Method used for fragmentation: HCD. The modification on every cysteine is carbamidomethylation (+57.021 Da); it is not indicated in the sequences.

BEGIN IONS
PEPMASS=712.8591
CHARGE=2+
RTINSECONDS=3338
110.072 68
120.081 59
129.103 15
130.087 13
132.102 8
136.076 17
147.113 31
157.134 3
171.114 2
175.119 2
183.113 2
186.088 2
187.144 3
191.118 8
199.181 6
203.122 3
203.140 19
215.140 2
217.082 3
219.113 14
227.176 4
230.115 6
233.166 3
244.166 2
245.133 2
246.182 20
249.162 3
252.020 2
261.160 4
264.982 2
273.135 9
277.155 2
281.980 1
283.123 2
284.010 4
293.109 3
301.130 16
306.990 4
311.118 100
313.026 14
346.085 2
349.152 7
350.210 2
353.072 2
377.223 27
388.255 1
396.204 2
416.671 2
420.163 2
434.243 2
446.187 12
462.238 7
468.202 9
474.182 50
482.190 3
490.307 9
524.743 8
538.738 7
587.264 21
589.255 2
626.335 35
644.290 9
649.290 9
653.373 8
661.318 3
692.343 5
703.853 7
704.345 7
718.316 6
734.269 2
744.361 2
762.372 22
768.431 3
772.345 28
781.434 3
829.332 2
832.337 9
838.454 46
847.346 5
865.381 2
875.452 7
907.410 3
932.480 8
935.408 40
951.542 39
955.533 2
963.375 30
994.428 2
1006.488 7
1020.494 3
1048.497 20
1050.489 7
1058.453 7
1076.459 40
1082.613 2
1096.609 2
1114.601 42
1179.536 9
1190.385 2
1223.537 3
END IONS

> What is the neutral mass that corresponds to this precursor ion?
1423.704 Da, calculated as (m/z − 1.00728) × 2.

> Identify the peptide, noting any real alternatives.
(ac)-MHYLGQYIMVK 99%

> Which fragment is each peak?
147.11 y1 | 246.18 y2 | 377.22 y3 | 490.31 y4 | 653.37 y5 | 781.43 y6 | 838.45 y7 | 951.54 y8 | 1114.60 y9 | 626.34 y10 2+ | 311.12 b2 | 474.18 b3 | 587.26 b4 | 644.29 b5 | 772.35 b6 | 935.41 b7 | 1048.50 b8 | 1179.54 b9 | 129.10 y1-H2O | 130.09 y1-NH3 | 293.11 b2-H2O | 283.12 a2 | 446.19 a3 | 907.41 a7 | 703.85 parent-H2O 2+ | 704.35 parent-NH3 2+ | 171.11 int(LG) | 186.09 int(GQ) | 245.13 int(IM) | 249.16 int(YL-CO) | 273.14 int(HY-CO) | 277.16 int(YL) | 301.13 int(HY) | 349.15 int(GQY) | 462.24 int(YLGQ) | 110.07 imm(H) | 136.08 imm(Y)

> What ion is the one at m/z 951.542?
That peak, m/z 951.542, is y8: the last 8 residues (LGQYIMVK), charge 1+.

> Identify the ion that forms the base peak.
Identity of m/z 311.118: b2 - the first 2 residues (MH), charge 1+.

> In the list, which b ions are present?
b2, b3, b4, b5, b6, b7, b8 and b9.